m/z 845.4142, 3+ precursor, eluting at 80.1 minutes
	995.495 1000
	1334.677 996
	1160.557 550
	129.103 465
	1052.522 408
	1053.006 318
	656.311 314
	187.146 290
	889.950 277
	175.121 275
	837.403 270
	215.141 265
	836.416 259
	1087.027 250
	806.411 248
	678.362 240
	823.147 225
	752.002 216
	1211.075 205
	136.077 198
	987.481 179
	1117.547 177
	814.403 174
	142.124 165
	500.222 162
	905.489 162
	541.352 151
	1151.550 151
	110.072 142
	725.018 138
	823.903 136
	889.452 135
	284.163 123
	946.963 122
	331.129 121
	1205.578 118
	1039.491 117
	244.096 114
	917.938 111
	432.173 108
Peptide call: ITSENPDE[-18.0106]GFKPSSGTVQELNFR, probability 0.70; alternatively ITSENPD[-18.0106]EGFKPSSGTVQELNFR, probability 0.15
Positional isomers that this scan does not fully resolve.
Measured neutral mass: 2533.221 Da
Peak identities, taking the likeliest candidate: y18^2 995.495, y12 1334.677, y21^2 1160.557, y19^2 1052.522, internal PDE[-18.0106]GFK 656.311, a2 187.146, y16^2+i 889.950, y1 175.121, b2 215.141, y6 806.411, y5 678.362, y22^2 1211.075, y7 905.489, y21-H2O^2 1151.550, y16^2 889.452, b3-H2O 284.163, y17^2 946.963, internal SEN 331.129, internal EN 244.096, internal TSEN 432.173

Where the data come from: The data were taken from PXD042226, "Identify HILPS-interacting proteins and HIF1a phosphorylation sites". The sample was taken from Homo sapiens. Sample conditions: material: RNA pull-down eluate; treatment: bait: biotinylated sense HILPS RNA. Protease used: trypsin. MS/MS on Q Exactive, fragmentation by HCD.